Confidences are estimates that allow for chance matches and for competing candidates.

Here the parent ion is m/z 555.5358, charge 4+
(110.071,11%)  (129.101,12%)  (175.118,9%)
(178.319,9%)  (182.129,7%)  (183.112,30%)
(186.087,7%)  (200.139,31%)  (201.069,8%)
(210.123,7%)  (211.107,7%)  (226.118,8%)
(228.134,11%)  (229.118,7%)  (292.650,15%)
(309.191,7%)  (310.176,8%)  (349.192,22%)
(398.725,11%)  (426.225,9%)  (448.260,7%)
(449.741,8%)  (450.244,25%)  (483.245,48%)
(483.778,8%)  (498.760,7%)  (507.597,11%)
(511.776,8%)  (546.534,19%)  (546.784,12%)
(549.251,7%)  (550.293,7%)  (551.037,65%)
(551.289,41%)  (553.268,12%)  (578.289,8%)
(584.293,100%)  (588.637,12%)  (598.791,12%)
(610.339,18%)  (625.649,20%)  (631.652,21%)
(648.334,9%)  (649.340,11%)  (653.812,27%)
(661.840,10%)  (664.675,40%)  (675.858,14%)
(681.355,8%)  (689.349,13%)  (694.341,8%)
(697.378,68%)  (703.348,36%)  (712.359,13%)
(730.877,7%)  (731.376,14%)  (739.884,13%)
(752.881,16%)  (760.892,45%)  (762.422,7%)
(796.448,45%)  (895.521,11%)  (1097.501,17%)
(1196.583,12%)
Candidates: {"QVVEDKPTGAC[+125.0477]AVVITGHNR": 0.99}
PTMs: N-ethylmaleimide on C11
Theoretical neutral mass: 2218.1165 Da
Matched intensity: 70%
Cleavages seen: 14 of 19
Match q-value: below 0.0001
Neutral mass: 2218.114 Da
Termini: one end was not made by the enzyme
Order not shown by the fragments: Q1-V2, P7-T8, G9-C11, H18-N19
Peak identities: 584.293 -> y5, 697.378 -> y6, 551.037 -> parent-H2O++++, 483.245 -> y4, 796.448 -> y7, 760.892 -> y14++, 551.289 -> parent-NH3++++, 664.675 -> y18+++, 703.348 -> b13-H2O++, 200.139 -> a2, 653.812 -> b12-H2O++, 349.192 -> y6++, 631.652 -> y17+++, 752.881 -> b14-H2O++, 292.650 -> y5++, 712.359 -> b13++, 553.268 -> b5-H2O, 588.637 -> y16+++, 398.725 -> y7++, 507.597 -> y14+++, 895.521 -> y8, 110.071 -> imm H, 228.134 -> b2, 661.840 -> y12++, 175.118 -> y1, 426.225 -> y3, 310.176 -> b3-NH3, 681.355 -> b6-H2O, 483.778 -> y9++, 229.118 -> VE internal, 210.123 -> b2-H2O, 309.191 -> b3-H2O, 498.760 -> y18++++, 211.107 -> b2-NH3, 550.293 -> y15+++, 448.260 -> y8++

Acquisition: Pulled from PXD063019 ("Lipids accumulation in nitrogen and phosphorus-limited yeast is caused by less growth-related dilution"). The study covers Yarrowia lipolytica and Rhodotorula toruloides. Digestion: trypsin. Method used for fragmentation: HCD.